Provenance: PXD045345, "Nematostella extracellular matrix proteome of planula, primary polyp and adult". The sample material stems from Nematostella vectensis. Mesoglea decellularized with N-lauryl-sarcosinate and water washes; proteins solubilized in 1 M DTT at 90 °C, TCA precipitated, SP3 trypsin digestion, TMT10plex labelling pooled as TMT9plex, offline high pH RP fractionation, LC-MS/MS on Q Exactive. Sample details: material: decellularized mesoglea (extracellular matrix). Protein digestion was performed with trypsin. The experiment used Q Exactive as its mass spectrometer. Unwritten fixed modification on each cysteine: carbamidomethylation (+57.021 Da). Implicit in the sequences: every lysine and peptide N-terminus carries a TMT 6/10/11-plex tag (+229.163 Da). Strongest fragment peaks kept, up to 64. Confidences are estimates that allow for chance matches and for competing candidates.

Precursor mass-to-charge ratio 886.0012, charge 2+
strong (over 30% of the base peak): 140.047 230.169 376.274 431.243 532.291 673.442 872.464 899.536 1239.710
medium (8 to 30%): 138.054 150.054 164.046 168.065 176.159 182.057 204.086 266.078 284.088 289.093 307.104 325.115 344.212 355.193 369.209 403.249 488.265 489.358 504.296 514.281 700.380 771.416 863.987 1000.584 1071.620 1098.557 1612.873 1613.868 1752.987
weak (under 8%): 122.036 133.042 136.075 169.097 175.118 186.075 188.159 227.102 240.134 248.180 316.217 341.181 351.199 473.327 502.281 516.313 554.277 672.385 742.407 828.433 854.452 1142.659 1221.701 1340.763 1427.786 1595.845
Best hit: NSTPAATPEPSLK (near certain)
Molecular formula: C72[13C]8H133N17[15N]2O25; Precursor error: -2.9 ppm; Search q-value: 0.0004; Source protein: Rho GTPase-activating protein 5 (NEMVEDRAFT_v1g240750, A7RUA5); Location: 1379-1391; Protein's organism: Nematostella vectensis; Measured neutral mass: 1769.988 Da
Labelled peaks: 169.10: internal PA; 227.10: internal PE; 230.17: tag ion; 240.13: internal PAA; 316.22: a_1; 341.18: internal TPAA; 344.21: b_1; 376.27: y_1; 403.25: a_2; 431.24: b_2; 489.36: y_2; 504.30: a_3; 514.28: b_3-H2O; 532.29: b_3; 672.39: a_5; 673.44: y_4; 700.38: b_5; 771.42: b_6; 854.45: b_7-H2O; 872.46: b_7; 899.54: y_6; 1000.58: y_7; 1071.62: y_8; 1098.56: b_9; 1142.66: y_9; 1221.70: y_10-H2O; 1239.71: y_10; 1340.76: y_11; 1427.79: y_12